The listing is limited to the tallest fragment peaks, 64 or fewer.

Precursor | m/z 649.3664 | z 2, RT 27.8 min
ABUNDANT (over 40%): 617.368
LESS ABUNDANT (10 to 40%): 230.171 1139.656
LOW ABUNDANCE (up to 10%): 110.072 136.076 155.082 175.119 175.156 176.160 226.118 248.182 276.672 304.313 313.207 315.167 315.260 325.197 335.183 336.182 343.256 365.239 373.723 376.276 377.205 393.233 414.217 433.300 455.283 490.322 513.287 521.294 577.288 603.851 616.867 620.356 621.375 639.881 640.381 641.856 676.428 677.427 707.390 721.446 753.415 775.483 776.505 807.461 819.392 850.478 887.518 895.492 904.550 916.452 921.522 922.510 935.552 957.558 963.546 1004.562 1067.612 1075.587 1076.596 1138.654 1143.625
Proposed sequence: [+229.1629]-M[+15.9949]AEPFTK[+229.1629], 0.85
Elemental formula: C53[13C]8H98N10[15N]2O16S | Calculated mass: 1296.7154 Da | Error: +2.2 ppm | Cleavages seen: 4 of 6
Matched peaks: {"precursor-CH4SO 2+": 617.368, "intact tag": 230.171, "y4": 721.446, "y1": 376.276, "b3-CH4SO": 513.287, "y6": 921.522, "b3": 577.288, "y5": 850.478, "b1": 377.205}

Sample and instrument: The sample was obtained from Rattus norvegicus. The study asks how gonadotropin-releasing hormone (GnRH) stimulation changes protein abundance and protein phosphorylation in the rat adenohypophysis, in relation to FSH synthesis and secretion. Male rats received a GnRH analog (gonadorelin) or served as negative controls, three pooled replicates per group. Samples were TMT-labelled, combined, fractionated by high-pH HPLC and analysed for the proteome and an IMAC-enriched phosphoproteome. Peptides were produced with trypsin as the protease. Fragmentation by HCD; spectra measured on Q Exactive HF.